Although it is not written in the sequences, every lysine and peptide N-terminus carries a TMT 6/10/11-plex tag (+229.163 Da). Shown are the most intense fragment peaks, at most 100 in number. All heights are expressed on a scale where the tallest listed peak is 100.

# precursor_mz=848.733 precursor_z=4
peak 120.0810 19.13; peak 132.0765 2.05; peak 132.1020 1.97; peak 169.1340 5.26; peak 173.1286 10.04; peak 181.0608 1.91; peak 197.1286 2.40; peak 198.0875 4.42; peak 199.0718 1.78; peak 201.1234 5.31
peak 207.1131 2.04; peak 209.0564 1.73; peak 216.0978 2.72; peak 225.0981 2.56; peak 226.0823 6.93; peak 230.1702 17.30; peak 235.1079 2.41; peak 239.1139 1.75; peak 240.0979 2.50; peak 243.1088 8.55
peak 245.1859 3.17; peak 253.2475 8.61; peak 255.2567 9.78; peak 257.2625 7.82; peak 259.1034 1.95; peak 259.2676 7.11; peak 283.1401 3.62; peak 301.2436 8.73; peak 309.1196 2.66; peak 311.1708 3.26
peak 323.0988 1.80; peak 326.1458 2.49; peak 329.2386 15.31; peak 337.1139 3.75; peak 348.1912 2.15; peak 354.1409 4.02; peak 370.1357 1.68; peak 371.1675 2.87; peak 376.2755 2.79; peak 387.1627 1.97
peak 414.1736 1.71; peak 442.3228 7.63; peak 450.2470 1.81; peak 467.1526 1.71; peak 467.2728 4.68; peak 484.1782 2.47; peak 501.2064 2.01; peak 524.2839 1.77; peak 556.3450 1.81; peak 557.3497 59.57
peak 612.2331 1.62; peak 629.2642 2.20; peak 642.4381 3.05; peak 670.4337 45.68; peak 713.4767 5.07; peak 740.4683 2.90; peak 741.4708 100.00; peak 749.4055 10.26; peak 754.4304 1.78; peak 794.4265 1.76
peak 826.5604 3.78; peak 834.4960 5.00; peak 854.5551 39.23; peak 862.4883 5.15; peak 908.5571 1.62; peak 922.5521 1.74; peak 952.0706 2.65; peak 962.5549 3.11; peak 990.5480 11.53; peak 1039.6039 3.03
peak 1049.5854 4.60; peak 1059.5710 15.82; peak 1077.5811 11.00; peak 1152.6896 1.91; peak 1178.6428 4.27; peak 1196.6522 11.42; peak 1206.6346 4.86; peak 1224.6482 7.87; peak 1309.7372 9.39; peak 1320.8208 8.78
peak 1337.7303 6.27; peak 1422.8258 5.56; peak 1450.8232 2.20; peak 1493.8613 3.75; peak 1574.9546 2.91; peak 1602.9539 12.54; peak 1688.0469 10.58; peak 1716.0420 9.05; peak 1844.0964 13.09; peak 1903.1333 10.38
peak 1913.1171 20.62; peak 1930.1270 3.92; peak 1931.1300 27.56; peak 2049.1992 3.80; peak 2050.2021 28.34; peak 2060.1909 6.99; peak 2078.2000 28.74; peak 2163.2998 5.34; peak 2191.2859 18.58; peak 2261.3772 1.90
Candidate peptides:
- VLDLAIPVNRPGQIQSFLLSGNQNQQSIL (low, 50%)
- VLDLAIPVNRPGQLQSFLLSGNQNQQSIL (low, 50%)
Measured neutral mass: 3390.903 Da
Peaks accounted for (first sequence): 120.0810 imm(F); 132.1020 y(1); 169.1340 int. PV-28; 173.1286 int. LS-28; 197.1286 int. PV; 198.0875 int. QS-18; 201.1234 int. LS; 207.1131 int. SF-28; 216.0978 int. QS; 230.1702 tag ion; 235.1079 int. SF; 243.1088 int. NQ; 245.1859 y(2); 259.1034 int. SGN; 283.1401 int. PGQ; 301.2436 a(1); 311.1708 int. PVN; 329.2386 b(1); 348.1912 int. SFL; 371.1675 int. QNQ; 387.1627 int. SGNQ; 414.1736 int. GNQN; 442.3228 b(2); 467.2728 int. PVNR; 524.2839 int. PGQIQ; 557.3497 b(3); 642.4381 a(4); 670.4337 b(4); 713.4767 a(5); 741.4708 b(5); 826.5604 a(6); 854.5551 b(6); 922.5521 b(15)^2; 1039.6039 b(17)^2; 1152.6896 b(19)^2; 1320.8208 b(10); 1574.9546 a(13); 1602.9539 b(13); 1688.0469 a(14); 1716.0420 b(14); 1844.0964 b(15); 1903.1333 a(16); 1913.1171 b(16)-18; 1931.1300 b(16); 2050.2021 a(17); 2060.1909 b(17)-18; 2078.2000 b(17); 2163.2998 a(18); 2191.2859 b(18)

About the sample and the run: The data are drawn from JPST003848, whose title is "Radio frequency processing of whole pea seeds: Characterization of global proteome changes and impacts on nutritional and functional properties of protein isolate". Species of origin: Lathyrus oleraceus subsp. oleraceus. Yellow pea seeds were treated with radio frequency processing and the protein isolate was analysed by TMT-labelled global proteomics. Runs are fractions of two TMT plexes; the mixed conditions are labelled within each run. Sample conditions: material: seed protein isolate. Enzymatic digestion was performed using trypsin. The experiment used Q Exactive as its mass spectrometer.